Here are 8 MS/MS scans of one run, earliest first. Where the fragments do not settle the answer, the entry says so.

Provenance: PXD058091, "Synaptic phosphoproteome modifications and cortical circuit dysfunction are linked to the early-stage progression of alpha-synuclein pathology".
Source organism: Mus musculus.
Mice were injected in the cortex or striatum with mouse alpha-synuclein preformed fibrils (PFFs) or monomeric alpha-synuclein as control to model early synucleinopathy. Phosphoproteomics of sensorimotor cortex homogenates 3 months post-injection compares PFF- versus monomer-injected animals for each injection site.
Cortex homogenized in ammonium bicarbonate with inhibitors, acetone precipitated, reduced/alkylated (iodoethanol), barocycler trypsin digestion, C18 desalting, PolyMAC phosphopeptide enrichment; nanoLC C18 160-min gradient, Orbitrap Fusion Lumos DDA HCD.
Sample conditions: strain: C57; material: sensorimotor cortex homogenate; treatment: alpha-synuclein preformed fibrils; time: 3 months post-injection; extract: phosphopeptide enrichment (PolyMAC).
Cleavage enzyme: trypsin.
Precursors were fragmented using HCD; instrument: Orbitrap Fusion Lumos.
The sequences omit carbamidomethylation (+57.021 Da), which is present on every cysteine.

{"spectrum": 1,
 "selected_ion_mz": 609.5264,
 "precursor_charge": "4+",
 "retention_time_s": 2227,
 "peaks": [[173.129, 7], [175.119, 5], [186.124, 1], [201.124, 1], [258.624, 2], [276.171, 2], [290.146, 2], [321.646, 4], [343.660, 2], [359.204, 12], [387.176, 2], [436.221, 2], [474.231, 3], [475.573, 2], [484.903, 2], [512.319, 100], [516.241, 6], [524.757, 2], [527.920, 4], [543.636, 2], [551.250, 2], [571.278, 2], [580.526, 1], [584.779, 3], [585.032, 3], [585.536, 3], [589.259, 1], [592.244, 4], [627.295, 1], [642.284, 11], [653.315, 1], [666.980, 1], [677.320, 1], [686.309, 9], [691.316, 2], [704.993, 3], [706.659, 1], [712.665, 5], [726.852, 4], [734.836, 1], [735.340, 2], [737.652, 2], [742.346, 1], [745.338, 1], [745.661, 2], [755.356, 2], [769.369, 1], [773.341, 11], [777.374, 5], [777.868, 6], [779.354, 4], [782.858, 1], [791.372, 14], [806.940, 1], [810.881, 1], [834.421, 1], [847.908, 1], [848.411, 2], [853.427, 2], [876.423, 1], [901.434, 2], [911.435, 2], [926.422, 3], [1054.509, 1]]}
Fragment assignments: 175.119 y1, 290.146 y2, 516.241 y4, 258.624 y4^2, 201.124 b2, 853.427 b7, 726.852 b12^2, 484.903 b12^3, 791.372 b13^2, 527.920 b13^3, 847.908 b14^2, 876.423 b15^2, 642.284 y6-H3PO4, 321.646 y6-H3PO4^2, 742.346 y13-H3PO4^2, 782.858 b13-NH3^2, 173.129 a2, 584.779 p-H3PO4^4, 585.032 p-H3PO4^4+i, 848.411 b14^2+i
Proposed peptide: SLHRPFDDREAQELGS[Phospho]PEDR picked at isotope +1, 0.90
Monoisotopic mass: 2433.0710 Da | Intensity explained: 26% | Bonds covered: 9 of 19 | Order not shown by the fragments: S1-L2, H3-D7, D8-Q12, P17-E18
Likely interfering peptide: SGKYDLDFKSPDDPSR, 3+, precursor 609.62. Ions: 359.204 y3, 436.221 b4, 474.231 y4, 589.259 y5, 686.309 y6, 773.341 y7, 779.354 b7, 901.434 y8, 926.422 b8

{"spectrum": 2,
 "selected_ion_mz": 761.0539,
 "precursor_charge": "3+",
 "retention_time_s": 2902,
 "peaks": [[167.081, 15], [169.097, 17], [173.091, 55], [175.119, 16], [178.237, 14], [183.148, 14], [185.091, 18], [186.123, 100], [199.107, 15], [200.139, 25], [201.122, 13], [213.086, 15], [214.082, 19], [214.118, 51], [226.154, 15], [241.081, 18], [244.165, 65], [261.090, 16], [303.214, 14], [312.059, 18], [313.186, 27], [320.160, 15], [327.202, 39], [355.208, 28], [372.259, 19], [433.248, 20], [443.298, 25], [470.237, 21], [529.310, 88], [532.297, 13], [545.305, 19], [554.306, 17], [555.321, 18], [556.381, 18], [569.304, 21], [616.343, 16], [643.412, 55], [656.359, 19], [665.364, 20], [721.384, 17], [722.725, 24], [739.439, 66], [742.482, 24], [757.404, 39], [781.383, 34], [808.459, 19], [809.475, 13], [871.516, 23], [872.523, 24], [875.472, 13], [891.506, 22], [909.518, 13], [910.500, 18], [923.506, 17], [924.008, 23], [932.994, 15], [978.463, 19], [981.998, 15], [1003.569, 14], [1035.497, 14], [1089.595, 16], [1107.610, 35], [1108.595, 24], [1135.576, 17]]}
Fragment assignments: 303.214 y2, 529.310 y4, 739.439 y6, 173.091 b2, 320.160 b3, 313.186 y5-NH3^2, 808.459 y7-H3PO4, 909.518 y8-H3PO4, 1107.610 y10-H3PO4, 554.306 y10-H3PO4^2, 656.359 internal PSKLET
Proposed peptide: TAFPSKLETTPTTS[Phospho]PLPERK, 0.90
Monoisotopic mass: 2280.1403 Da | Intensity explained: 23% | Bonds covered: 5 of 19 | Order not shown by the fragments: T1-A2, P4-S14, P15-L16, P17-E18, R19-K20

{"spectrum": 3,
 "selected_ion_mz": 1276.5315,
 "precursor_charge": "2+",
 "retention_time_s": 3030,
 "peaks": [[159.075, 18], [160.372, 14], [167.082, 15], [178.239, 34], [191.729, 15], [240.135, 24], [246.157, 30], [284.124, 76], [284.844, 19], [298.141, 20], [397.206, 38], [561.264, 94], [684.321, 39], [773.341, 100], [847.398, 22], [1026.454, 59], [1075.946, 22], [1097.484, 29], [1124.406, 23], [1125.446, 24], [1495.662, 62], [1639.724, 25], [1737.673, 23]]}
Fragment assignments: 246.157 y2, 561.264 y5, 773.341 y7, 1124.406 y10, 1737.673 y17, 159.075 b2, 684.321 b7, 1026.454 y10-H3PO4, 1097.484 y11-H3PO4, 1495.662 y15-H3PO4, 1639.724 y17-H3PO4, 1075.946 y21-NH3^2, 284.124 internal PAD, 298.141 internal AEP, 397.206 internal PADL
Proposed peptide: SAEPADLMGSPTAEAPSS[Phospho]PDGEEAR, 0.75 / SAEPADLMGSPTAEAPS[Phospho]SPDGEEAR, 0.15

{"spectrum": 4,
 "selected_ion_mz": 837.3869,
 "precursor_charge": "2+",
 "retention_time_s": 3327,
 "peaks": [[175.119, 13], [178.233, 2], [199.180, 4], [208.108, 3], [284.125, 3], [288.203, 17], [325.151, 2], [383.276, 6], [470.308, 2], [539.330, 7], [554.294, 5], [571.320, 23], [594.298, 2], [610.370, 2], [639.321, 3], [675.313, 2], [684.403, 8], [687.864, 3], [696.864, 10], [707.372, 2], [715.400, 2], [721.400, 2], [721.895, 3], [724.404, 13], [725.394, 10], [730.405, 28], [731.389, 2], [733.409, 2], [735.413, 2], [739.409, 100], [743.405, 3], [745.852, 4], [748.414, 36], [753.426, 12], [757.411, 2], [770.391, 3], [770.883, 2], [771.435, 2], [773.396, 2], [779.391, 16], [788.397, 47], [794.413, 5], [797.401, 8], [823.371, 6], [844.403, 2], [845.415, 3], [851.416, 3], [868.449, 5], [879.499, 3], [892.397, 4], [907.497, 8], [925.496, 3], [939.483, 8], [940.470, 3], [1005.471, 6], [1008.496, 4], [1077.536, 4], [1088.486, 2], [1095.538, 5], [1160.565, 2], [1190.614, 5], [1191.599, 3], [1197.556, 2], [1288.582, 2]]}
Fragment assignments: 175.119 y1, 288.203 y2, 571.320 y5, 684.403 y6, 383.276 b3, 470.308 b4, 823.371 b7, 554.294 y5-NH3, 753.426 y7-H3PO4, 868.449 y8-H3PO4, 939.483 y9-H3PO4, 675.313 y12-H3PO4^2, 539.330 b5-H3PO4, 610.370 b6-H3PO4, 725.394 b7-H3PO4, 892.397 b8-H3PO4, 1005.471 b9-H3PO4, 1288.582 b12-H3PO4, 199.180 a2, 788.397 p-H3PO4^2, 284.125 internal PGE
Proposed peptide: LLRSS[Phospho]ADS[Phospho]LPGELR, 0.95 / LLRS[Phospho]SADS[Phospho]LPGELR, 0.05
Monoisotopic mass: 1672.7587 Da | Intensity explained: 37% | Bonds covered: 7 of 13 | Order not shown by the fragments: L1-R3, S5-D7, P10-E12

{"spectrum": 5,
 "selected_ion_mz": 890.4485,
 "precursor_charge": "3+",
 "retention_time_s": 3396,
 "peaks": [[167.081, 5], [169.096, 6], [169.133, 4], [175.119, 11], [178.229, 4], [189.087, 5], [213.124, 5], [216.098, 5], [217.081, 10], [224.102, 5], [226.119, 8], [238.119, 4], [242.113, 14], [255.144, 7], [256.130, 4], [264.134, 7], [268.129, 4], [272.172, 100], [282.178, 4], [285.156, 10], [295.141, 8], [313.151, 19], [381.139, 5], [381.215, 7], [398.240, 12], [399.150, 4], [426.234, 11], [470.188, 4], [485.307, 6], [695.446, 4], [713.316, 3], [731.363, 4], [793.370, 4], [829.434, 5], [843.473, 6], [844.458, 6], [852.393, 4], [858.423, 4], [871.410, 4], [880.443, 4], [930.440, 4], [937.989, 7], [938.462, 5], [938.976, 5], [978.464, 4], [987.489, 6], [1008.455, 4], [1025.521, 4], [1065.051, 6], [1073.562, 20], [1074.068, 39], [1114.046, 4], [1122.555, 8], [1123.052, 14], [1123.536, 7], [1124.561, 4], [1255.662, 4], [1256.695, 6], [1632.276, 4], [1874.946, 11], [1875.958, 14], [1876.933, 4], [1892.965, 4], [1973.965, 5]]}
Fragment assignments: 175.119 y1, 272.172 y2, 843.473 y7, 1255.662 y11, 1122.555 y20^2, 242.113 b3, 313.151 b4, 426.234 b5, 255.144 y2-NH3, 1114.046 y20-NH3^2, 224.102 b3-H2O, 295.141 b4-H2O, 1073.562 b12-H2O, 285.156 a4, 398.240 a5, 169.096 internal PA, 226.119 internal GPA, 1123.052 y20^2+i
Proposed peptide: SGPALPPEGTLARS[Phospho]PSIDSIQKDPR, 0.85
Monoisotopic mass: 2668.3222 Da | Intensity explained: 50% | Bonds covered: 7 of 24 | Order not shown by the fragments: S1-P3, P6-S14, P15-D18, S19-D23

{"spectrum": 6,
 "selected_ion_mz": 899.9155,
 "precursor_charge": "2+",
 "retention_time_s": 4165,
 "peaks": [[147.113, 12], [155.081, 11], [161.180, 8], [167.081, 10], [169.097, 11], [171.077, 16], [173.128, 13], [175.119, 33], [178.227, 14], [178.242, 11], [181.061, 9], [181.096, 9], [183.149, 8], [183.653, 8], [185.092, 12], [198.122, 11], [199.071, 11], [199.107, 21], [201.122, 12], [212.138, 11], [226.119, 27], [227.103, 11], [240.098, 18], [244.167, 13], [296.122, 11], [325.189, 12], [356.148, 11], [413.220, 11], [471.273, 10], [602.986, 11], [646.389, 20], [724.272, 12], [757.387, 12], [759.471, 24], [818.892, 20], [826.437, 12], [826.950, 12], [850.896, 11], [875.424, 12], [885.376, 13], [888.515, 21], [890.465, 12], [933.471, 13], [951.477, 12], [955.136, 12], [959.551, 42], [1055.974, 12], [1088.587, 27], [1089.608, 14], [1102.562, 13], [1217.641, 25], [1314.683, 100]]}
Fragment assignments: 175.119 y1, 646.389 y6, 759.471 y7, 888.515 y8, 959.551 y9, 1088.587 y10, 1217.641 y11, 1314.683 y12, 471.273 y9-H2O^2, 171.077 b2-H3PO4
Proposed peptide: S[Phospho]TSEPEEAELSLSLAR, 0.55 / ST[Phospho]SEPEEAELSLSLAR, 0.25 / STS[Phospho]EPEEAELSLSLAR, 0.05

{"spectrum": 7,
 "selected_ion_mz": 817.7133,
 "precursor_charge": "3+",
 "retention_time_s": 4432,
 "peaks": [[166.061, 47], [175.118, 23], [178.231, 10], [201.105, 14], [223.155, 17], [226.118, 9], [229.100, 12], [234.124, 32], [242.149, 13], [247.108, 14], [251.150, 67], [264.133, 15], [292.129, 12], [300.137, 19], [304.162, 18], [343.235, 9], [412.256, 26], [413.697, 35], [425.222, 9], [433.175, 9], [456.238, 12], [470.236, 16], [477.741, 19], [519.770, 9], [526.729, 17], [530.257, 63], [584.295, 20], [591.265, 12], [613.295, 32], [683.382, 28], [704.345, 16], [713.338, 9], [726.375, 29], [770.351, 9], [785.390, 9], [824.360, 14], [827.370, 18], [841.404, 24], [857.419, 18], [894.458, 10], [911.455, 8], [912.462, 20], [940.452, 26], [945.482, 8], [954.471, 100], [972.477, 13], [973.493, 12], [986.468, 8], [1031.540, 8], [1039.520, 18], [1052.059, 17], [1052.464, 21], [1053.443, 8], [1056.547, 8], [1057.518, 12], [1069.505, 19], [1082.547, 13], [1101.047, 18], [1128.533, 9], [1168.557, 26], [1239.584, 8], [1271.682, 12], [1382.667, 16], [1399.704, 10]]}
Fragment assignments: 175.118 y1, 304.162 y2, 530.257 y4, 824.360 y6, 1052.464 y8, 526.729 y8^2, 292.129 b2, 1056.547 b10, 1399.704 b13, 613.295 y5-H3PO4, 726.375 y6-H3PO4, 857.419 y7-H3PO4, 954.471 y8-H3PO4, 477.741 y8-H3PO4^2, 1069.505 y9-H3PO4, 433.175 b4-NH3, 770.351 b7-NH3, 827.370 b8-NH3, 413.697 b8-H2O^2, 940.452 b9-NH3, 470.236 b9-H2O^2, 1039.520 b10-NH3, 519.770 b10-H2O^2, 1168.557 b11-NH3, 584.295 b11-H2O^2, 1382.667 b13-NH3, 912.462 b17-H3PO4^2, 264.133 a2, 201.105 internal PM-CO, 229.100 internal PM
Proposed peptide: QYGTISHGIVEVDPMLT[Phospho]PEER, 0.99
Monoisotopic mass: 2450.1189 Da | Intensity explained: 55% | Bonds covered: 7 of 20 | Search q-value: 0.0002 | Order not shown by the fragments: Q1-Y2, G3-V10, E11-D13, P14-M15, L16-T17, P18-E19

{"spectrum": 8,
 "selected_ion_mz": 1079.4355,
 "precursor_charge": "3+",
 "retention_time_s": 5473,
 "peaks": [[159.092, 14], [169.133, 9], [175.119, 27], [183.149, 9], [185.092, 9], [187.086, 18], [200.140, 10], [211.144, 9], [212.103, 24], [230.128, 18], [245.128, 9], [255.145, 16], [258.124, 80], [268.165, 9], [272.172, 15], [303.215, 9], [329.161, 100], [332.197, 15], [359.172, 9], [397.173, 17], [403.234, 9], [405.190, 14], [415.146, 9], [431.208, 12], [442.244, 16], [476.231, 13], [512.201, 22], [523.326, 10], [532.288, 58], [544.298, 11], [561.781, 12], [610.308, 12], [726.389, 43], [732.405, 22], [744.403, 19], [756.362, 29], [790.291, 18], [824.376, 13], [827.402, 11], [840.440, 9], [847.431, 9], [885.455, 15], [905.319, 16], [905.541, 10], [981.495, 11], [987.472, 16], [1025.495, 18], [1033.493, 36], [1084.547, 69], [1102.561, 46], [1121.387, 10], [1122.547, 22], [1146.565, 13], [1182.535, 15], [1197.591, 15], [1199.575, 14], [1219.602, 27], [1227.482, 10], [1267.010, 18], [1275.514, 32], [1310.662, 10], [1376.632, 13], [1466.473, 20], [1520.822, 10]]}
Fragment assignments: 175.119 y1, 303.215 y2, 824.376 y6, 1182.535 y9, 258.124 b2, 329.161 b3, 442.244 b4, 726.389 y6-H3PO4, 840.440 y7-H3PO4, 1084.547 y9-H3PO4, 1199.575 y10-H3PO4, 1275.514 y22-H3PO4^2, 230.128 a2, 332.197 internal ALF, 359.172 internal PFN, 397.173 internal PPSD, 415.146 internal PSDD, 512.201 internal PPSDD, 159.092 imm(W)
Proposed peptide: AWALFPPSDDYDDTDDDDPFNPQES[Phospho]KR, 0.90
Monoisotopic mass: 3235.2932 Da | Intensity explained: 42% | Bonds covered: 7 of 26 | Order not shown by the fragments: A1-W2, F5-D18, P19-N21, P22-S25